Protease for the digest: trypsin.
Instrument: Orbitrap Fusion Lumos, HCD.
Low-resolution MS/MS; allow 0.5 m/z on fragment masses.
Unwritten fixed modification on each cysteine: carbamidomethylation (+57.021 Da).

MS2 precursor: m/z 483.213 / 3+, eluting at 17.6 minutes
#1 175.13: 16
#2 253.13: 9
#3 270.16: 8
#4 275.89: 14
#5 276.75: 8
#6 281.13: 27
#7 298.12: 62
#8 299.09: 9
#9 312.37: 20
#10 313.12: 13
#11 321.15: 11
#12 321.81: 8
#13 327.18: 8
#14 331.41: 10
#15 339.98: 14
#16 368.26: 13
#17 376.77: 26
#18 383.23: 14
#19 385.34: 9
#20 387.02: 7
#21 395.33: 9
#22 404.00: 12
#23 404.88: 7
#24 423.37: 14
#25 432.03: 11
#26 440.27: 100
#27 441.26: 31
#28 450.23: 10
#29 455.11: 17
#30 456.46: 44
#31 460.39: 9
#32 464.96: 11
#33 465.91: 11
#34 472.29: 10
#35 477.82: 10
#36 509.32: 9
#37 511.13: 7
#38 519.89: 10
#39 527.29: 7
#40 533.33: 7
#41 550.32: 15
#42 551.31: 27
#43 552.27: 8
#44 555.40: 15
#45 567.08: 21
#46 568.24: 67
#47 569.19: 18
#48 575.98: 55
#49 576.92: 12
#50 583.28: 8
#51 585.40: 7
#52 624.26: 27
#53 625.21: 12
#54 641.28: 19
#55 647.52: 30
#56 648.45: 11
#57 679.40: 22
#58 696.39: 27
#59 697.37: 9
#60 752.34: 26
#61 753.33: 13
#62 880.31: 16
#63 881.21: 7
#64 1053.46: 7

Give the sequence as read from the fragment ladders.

Precursor at m/z 483.213 and 3+, hence neutral mass 1446.617 Da.

y series, reading in from the C-terminus, initial value water plus a proton (19.018):
y1 175.13: +156.11 = R
y3 383.23: +208.10 = a gap that may be A + H (this step gives no order)
y4 440.27: +57.04 = G
y5 568.24: +127.97 = K/Q
y6 696.39: +128.15 = K/Q
y ion 1053.46: +357.07 = a stretch of undetermined residues
Final y -> MH+: 394.16 = a stretch of undetermined residues

b-ion series, N-terminus onward, starting at 1.007 (a proton):
b2 298.12: +297.11 = a gap that may be C(+57.02) + H (this step gives no order)
b4 509.32: +211.20 = a gap that may be N + P (this step gives no order)
b5 624.26: +114.94 = D
b6 752.34: +128.08 = K/Q
b7 880.31: +127.97 = K/Q

From b 298.12, y 1053.46 and the neutral mass: 97.05 = P
From b 509.32, y 1053.46 and the neutral mass: 114.15 = N

So far the sequence reads [gap 297.11]PND(K/Q)(K/Q)(K/Q)G[gap 208.10]R, with masses in place of the unread parts.

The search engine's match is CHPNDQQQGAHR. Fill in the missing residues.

Gap 297.11 -> C(+57.02)H (297.090)
Gap 208.10 -> AH (208.096)
Total: 1446.617 Da calculated, 1446.617 Da from the precursor.

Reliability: 0.99
What each peak is:
175.13  y1
270.16  a2
298.12  b2
376.77  b6^2
383.23  y3
440.27  y4
441.26  y4 iso1
509.32  b4
527.29  y9^2
533.33  b9^2
550.32  y5-H2O
551.31  y5-NH3
552.27  y5-NH3 iso1
568.24  y5
569.19  y5 iso1
575.98  y10^2
624.26  b5
625.21  b5 iso1
679.40  y6-NH3
696.39  y6
697.37  y6 iso1
752.34  b6
753.33  b6 iso1
880.31  b7
881.21  b7 iso1
1053.46  y9